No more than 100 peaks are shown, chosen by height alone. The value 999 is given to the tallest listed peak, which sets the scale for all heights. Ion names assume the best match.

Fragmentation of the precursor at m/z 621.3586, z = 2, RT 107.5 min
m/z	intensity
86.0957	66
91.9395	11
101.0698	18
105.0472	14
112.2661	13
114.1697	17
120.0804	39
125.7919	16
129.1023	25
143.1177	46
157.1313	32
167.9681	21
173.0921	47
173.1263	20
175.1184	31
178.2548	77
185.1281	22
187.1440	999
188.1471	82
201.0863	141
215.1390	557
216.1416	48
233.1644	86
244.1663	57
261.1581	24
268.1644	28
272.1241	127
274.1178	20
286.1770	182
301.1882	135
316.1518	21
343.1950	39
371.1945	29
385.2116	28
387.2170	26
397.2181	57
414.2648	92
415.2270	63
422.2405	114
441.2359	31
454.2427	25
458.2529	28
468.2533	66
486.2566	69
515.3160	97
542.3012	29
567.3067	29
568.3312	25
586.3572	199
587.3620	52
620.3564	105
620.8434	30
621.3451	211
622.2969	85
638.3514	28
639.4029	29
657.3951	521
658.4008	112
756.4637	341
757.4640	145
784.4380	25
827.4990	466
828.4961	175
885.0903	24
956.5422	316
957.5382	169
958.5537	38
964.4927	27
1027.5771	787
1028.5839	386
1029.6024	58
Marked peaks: y2 +PK (244.1663); y3 +G (301.1882); y5 +TL (515.3160); y6 +A (586.3572); y7 +A (657.3951); y8 +V (756.4637); y9 +A (827.4990); y10 +E (956.5422); y11 +A (1027.5771); b2 +TL (215.1390); b3 +A (286.1770); b5 +EA (486.2566); y1-H2O (129.1023); b3-H2O (268.1644); b7-H2O (638.3514); a2 (187.1440); internal-AT (173.0921); internal-LA (185.1281); internal-AE (201.0863); internal-AEA (272.1241); internal-AEAV (371.1945); internal-LAEA (385.2116); immonium L/I (86.0957); a2 M+1 (188.1471); b2 M+1 (216.1416); y6 M+1 (587.3620); y7 M+1 (658.4008); y8 M+1 (757.4640); y9 M+1 (828.4961); y10 M+1 (957.5382); y11 M+1 (1028.5839)
Putative peptide: TLAEAVAATLGPK
Match probability: 0.99
Modifications: none | Elemental formula: C55H96N14O18 | Theoretical neutral mass: 1240.7027 Da | Precursor mass error: -0.0 ppm | Residues the ladder does not order: T1-L2, T9-L10, P12-K13

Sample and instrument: Recorded for this sample: organism: Saccharomyces cerevisiae. Proteolytic enzyme: trypsin. Which fragmentation method? HCD.